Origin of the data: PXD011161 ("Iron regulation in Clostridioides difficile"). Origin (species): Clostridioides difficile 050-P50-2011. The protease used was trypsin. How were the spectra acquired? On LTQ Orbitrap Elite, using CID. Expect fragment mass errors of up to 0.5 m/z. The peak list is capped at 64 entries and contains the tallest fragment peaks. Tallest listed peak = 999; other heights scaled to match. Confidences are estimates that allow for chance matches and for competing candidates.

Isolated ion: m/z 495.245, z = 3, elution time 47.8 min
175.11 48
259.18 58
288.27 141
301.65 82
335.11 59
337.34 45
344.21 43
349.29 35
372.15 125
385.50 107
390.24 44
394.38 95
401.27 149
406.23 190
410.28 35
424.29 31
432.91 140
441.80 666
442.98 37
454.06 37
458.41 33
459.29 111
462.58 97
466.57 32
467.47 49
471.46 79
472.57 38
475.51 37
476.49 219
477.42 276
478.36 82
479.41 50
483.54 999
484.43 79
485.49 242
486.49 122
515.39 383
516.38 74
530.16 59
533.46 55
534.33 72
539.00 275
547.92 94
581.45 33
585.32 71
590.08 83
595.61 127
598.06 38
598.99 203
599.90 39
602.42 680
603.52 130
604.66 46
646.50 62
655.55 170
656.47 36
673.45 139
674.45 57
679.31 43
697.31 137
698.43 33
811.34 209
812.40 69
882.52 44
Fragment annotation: 175.11 y1; 288.27 y2; 401.27 y3; 515.39 y4; 602.42 y5; 301.65 y5++; 673.45 y6; 337.34 y6++; 394.38 y7++; 547.92 y10++; 390.24 b3; 534.33 b5; 697.31 b6; 349.29 b6++; 811.34 b7; 406.23 b7++; 882.52 b8; 441.80 b8++; 485.49 b9++; 598.99 b11++; 655.55 b12++; 385.50 y7-H2O++; 539.00 y10-H2O++; 595.61 y11-H2O++; 372.15 b3-H2O; 459.29 b4-H2O; 679.31 b6-H2O; 432.91 b8-H2O++; 516.38 y4 isotope; 603.52 y5 isotope; 674.45 y6 isotope; 698.43 b6 isotope; 812.40 b7 isotope
Proposed sequence: EM[+15.9949]ISGYNASNIIR (firm)
Elemental formula: C62H102N18O22S
Calculated mass: 1482.7137 Da
Share of listed intensity explained: 63%
Bond coverage: 9 of 12
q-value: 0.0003
Observed mass: 1482.713 Da
Order not fixed by the main ion series: E1-I3, S4-G5